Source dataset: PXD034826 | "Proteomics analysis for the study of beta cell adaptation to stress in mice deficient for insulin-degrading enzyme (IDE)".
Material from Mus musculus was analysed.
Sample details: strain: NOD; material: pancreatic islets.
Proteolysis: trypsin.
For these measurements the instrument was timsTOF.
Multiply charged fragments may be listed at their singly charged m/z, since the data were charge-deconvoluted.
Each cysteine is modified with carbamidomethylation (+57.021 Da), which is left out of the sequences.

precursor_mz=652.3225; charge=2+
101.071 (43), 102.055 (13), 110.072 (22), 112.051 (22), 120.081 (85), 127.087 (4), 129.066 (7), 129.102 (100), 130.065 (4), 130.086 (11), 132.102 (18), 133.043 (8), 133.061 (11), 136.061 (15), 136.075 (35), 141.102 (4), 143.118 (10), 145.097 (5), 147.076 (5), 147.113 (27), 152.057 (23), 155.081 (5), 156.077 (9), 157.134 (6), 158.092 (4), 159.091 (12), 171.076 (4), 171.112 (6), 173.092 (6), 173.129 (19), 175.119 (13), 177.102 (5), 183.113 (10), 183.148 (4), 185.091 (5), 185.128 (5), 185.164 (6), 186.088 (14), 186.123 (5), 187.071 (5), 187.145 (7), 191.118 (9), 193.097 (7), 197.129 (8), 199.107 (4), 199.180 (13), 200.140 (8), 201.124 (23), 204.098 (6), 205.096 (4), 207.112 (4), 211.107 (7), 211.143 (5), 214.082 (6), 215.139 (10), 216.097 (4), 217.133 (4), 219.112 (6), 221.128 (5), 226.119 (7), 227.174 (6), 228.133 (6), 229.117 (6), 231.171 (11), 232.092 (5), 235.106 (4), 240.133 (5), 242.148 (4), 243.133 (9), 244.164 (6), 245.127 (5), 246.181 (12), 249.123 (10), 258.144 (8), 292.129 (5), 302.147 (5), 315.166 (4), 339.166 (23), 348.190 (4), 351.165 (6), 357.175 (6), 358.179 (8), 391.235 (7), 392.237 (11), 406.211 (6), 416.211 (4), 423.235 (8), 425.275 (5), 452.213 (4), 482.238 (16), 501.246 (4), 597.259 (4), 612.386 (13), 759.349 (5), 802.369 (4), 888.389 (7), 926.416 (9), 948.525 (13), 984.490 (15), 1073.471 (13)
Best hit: AKDDSELEGQVI
Estimated probability: 65%
Precursor neutral mass: 1302.630 Da
Annotated peaks:
mz,ion
101.071,Imm-Q
102.055,Imm-E
132.102,y1
183.113,b2-NH3
200.140,b2
231.171,y2
315.166,b3
759.349,b7
888.389,b8
1073.471,b10